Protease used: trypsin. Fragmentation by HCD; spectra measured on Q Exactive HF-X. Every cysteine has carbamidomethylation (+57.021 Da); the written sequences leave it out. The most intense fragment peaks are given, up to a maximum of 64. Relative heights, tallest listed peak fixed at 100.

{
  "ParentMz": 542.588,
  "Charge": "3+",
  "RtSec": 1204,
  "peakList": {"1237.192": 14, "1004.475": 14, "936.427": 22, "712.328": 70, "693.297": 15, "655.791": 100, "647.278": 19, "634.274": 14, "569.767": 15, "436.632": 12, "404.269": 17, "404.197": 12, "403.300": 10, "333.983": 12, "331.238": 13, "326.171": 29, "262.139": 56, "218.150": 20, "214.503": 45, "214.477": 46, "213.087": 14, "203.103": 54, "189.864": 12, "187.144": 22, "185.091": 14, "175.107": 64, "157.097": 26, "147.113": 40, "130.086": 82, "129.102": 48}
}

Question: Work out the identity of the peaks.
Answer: 147.11 (y(1) +K), 262.14 (y(2) +D), 693.30 (y(6)), 936.43 (y(8) +DK), 569.77 (y(10)++ +TT), 655.79 (y(12)++ +GD), 712.33 (y(13)++ +I), 203.10 (b(2) +TT), 129.10 (y(1)-H2O), 130.09 (y(1)-NH3), 647.28 (y(12)-NH3++), 185.09 (b(2)-H2O), 175.11 (a(2))

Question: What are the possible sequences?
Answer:
1) TTIGDTTDKNTTDDK (99%)

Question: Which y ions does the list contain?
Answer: y1, y2, y6, y8, y10, y12 and y13.

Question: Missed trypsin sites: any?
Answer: Count: 1. Location: after K9.

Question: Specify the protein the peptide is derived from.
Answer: Condensin complex subunit 2 (BRN1, P38170), residues 431 to 445.

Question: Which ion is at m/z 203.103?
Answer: Ion: b(2). m/z: 203.103. Corresponds to the first 2 residues (TT), charge 1+.